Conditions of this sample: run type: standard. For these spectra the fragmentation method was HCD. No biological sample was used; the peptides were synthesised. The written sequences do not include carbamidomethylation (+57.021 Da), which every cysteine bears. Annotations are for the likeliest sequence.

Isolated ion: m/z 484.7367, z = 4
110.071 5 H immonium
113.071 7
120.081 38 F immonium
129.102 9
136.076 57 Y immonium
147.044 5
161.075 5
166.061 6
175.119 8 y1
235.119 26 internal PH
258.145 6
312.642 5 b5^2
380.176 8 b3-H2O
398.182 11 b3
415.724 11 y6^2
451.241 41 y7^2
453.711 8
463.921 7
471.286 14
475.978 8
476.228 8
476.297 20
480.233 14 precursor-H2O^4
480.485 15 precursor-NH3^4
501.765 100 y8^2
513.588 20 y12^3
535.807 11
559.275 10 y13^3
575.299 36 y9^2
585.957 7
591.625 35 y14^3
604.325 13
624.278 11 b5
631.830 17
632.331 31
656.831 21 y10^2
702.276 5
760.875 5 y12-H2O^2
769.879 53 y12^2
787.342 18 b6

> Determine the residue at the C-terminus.
Arginine, symbol R.

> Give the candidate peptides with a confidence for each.
YPHPEYFTAQFSRHR 0.99

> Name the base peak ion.
The peak at m/z 501.765 belongs to y8^2, i.e. the last 8 residues (TAQFSRHR), charge 2+.

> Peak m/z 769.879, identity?
For m/z 769.879, the assignment is y12^2: the last 12 residues (PEYFTAQFSRHR), charge 2+.

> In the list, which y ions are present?
y1, y6, y7, y8, y9, y10, y12, y13 and y14.

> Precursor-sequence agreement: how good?
The error is 0.0 ppm, given a calculated m/z of 484.7367.